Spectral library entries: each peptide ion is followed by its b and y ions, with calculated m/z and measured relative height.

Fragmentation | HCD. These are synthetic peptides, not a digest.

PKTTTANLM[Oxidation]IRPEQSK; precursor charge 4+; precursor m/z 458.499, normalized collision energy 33
147.113 89 y(1)
226.155 39 b(2)
234.145 30 y(2)
429.246 52 y(7)++
502.763 97 y(8)++
529.298 25 b(5)
559.305 100 y(9)++
588.299 50 y(5)
616.327 97 y(10)++
651.845 45 y(11)++

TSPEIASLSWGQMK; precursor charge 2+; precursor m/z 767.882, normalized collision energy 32
147.113 9 y(1)
189.087 9 b(2)
278.153 12 y(2)
406.212 5 y(3)
415.182 13 b(4)
463.233 31 y(4)
528.266 4 b(5)
599.304 1 b(6)
649.313 26 y(5)
673.842 40 y(12)++
736.345 52 y(6)
849.429 24 y(7)
936.461 72 y(8)
1007.498 100 y(9)
1120.582 56 y(10)
1249.625 18 y(11)
1346.677 14 y(12)

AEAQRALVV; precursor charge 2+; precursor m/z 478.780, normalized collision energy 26
118.086 21 y(1)
201.087 30 b(2)
217.155 29 y(2)
272.124 3 b(3)
278.646 1 b(5)++
314.164 11 b(6)++
330.239 1 y(3)
370.706 23 b(7)++
378.740 2 y(7)++
400.183 1 b(4)
401.276 1 y(4)
420.240 10 b(8)++
443.261 1 y(8)++
556.284 6 b(5)
557.377 6 y(5)
627.321 18 b(6)
685.436 10 y(6)
740.405 100 b(7)
756.473 57 y(7)
839.473 47 b(8)
885.515 3 y(8)

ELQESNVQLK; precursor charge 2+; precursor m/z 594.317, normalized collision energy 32
147.113 89 y(1)
243.134 24 b(2)
260.197 37 y(2)
388.255 36 y(3)
473.254 10 y(8)++
487.324 16 y(4)
500.235 13 b(4)
601.367 23 y(5)
688.399 62 y(6)
817.441 100 y(7)
945.500 50 y(8)

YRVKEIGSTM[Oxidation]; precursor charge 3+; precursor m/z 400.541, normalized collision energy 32
166.053 100 y(1)
210.124 2 b(3)++
267.101 10 y(2)
274.171 11 b(4)++
320.172 85 b(2)
338.692 57 b(5)++
395.235 13 b(6)++
419.240 38 b(3)
423.745 10 b(7)++
547.335 77 b(4)
676.378 49 b(5)
789.462 3 b(6)
846.483 7 b(7)

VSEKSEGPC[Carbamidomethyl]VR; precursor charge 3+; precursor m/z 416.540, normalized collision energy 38
175.119 51 y(1)
187.108 7 b(2)
266.139 3 y(4)++
266.142 3 b(5)++
274.187 9 y(2)
434.218 16 y(3)
466.735 8 y(8)++
531.271 28 y(4)
531.277 28 b(5)
588.292 68 y(5)
717.335 36 y(6)
717.341 36 b(7)
804.367 100 y(7)
932.462 18 y(8)

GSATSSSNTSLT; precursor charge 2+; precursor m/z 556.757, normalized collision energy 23
120.066 16 y(1)
145.061 23 b(2)
216.098 12 b(3)
317.146 100 b(4)
404.178 23 b(5)
535.272 14 y(5)
709.336 33 y(7)
796.368 86 y(8)
897.416 64 y(9)